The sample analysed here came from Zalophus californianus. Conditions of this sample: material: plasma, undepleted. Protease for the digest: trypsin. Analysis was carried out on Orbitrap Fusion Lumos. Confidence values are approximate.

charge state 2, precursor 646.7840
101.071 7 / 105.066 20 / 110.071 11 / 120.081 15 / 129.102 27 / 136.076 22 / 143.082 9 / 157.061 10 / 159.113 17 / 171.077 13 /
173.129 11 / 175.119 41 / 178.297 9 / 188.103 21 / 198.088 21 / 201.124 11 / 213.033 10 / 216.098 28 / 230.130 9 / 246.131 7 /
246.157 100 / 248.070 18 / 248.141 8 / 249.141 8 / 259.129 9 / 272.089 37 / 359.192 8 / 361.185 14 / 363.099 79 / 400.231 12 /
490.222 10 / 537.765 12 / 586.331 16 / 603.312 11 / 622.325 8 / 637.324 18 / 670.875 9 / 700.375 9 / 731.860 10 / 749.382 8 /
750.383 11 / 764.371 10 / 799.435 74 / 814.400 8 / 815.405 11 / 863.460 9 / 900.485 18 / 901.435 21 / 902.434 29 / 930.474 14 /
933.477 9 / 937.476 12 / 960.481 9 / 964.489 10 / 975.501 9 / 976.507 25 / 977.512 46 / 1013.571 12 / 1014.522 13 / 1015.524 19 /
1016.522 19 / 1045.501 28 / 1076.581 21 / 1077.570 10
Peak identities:
y1 +R	175.119
y2 +A	246.157
y3 +N(+0.98)	361.185
y4 +E	490.222
y5 +L	603.312
y7 +PV	799.435
y8 +M	930.474
y9 +D	1045.501
b2 +SC(+57.02)	248.070
b3 +D	363.099
Top candidate: SC(+57.02)DMPVLEN(+0.98)AR
Posterior probability: 99%
Modified residues: carbamidomethylation on C2 and deamidation on N9
Precursor error: -0.2 ppm
Share of listed intensity explained: 33%
Protein match: Complement factor H isoform X1 (CFH, A0A6P9ETT6)
Protein's organism: Zalophus californianus
Neutral mass: 1291.553 Da
Residues the ladder does not order: S1-C2, P5-V6